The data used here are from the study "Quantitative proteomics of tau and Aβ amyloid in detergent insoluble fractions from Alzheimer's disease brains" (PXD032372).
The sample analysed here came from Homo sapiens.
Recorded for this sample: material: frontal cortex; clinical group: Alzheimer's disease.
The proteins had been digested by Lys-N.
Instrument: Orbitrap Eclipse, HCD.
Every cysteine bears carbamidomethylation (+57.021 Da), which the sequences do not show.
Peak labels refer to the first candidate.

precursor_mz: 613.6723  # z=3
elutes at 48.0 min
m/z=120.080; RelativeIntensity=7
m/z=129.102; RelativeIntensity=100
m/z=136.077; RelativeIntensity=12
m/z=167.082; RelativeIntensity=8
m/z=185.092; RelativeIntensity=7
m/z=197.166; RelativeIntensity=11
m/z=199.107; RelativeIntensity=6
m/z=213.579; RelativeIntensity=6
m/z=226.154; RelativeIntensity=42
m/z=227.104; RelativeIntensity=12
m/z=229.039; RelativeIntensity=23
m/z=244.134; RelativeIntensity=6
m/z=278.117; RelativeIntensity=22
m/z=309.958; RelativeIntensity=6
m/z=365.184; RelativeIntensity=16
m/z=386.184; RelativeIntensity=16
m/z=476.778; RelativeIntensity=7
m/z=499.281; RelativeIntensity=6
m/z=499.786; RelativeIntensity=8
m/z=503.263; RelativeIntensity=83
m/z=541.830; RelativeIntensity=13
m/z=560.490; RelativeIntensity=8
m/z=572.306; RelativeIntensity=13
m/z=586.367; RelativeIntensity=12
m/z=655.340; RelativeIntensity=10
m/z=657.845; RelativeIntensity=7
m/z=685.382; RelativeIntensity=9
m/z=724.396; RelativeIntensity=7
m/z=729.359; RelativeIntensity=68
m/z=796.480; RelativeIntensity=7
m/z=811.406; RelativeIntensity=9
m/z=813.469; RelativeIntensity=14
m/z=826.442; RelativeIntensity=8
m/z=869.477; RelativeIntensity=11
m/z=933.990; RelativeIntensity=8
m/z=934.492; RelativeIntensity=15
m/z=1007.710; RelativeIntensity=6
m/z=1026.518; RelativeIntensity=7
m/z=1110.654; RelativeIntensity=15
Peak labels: 278.117 [y2+], 503.263 [y4+], 729.359 [y6+], 365.184 [y6++], 1026.518 [y9+], 813.469 [b7+], 499.281 [b9++], 1110.654 [b10+], 386.184 [int PKC]
Possible peptides:
  KITIKNDPSLPEPKCV [0.90]
Monoisotopic mass: 1837.9972 Da
Mass error: -1.1 ppm
Share of listed intensity explained: 38%
Bond coverage: 5 of 15
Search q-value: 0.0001
Protein: Asparagine--tRNA ligase, cytoplasmic (NARS1, O43776)
Location: 100-115
Species: Homo sapiens